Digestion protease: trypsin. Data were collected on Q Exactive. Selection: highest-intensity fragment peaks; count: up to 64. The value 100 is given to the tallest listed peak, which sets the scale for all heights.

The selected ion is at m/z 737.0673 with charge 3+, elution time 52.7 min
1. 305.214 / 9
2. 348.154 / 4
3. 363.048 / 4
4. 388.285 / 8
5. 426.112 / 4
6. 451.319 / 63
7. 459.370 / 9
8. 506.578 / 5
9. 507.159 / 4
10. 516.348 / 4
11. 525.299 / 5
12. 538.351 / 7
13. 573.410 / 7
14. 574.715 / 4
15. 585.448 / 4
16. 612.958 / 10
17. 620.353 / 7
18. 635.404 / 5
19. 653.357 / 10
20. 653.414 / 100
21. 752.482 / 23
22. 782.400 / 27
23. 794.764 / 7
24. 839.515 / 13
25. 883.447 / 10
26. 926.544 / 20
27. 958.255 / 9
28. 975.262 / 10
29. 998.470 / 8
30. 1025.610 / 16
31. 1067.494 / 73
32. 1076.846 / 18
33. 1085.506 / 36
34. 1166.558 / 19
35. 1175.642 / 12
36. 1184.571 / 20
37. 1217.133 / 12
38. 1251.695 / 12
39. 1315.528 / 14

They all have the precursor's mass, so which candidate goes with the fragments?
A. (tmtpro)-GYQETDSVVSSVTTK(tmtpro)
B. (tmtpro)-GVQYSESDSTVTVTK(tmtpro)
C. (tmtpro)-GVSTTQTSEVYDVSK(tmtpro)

The answer is A. A count of matched b and y ions gives 13 for A, 2 for B and 2 for C.

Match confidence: 99%
Annotated peaks:
653.414,y3
1067.494,b7-H2O
451.319,y1
1085.506,b7
782.400,b4
752.482,y4
1184.571,b8
926.544,y6
1166.558,b8-H2O
1025.610,y7
839.515,y5
653.357,b3
883.447,b5
305.214,cleaved tag
998.470,b6
635.404,y3-H2O
525.299,b2